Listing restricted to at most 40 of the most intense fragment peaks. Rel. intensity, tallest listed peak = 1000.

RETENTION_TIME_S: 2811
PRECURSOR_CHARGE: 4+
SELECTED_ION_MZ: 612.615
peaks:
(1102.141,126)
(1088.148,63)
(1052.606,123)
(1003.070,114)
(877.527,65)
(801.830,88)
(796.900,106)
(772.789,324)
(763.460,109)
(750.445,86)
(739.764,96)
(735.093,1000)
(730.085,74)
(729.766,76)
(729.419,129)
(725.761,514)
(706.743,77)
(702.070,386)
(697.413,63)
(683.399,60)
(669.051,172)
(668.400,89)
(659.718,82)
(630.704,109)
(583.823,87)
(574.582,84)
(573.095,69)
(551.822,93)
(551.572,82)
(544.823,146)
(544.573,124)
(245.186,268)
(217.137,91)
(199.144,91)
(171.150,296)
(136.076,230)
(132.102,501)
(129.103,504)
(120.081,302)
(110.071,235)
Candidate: VVDHFNRIGKVGNQKRVVGVLL
Estimated probability: 60%
Observed mass: 2446.431 Da
Ions assigned: 132.102: y1 | 245.186: y2 | 750.445: y20+++ | 199.144: b2 | 583.823: b10++ | 1052.606: b19++ | 702.070: b19+++ | 1102.141: b20++ | 735.093: b20+++ | 772.789: b21+++ | 171.150: a2 | 110.071: immonium H | 120.081: immonium F

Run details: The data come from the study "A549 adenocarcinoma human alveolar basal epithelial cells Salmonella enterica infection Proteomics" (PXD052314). The study's record names Escherichia coli and Homo sapiens. Sample details: strain: A549; material: cells. The spectra come from peptides that were not subjected to protease digestion. The spectra come from Orbitrap Exploris 480, and fragmentation was by HCD.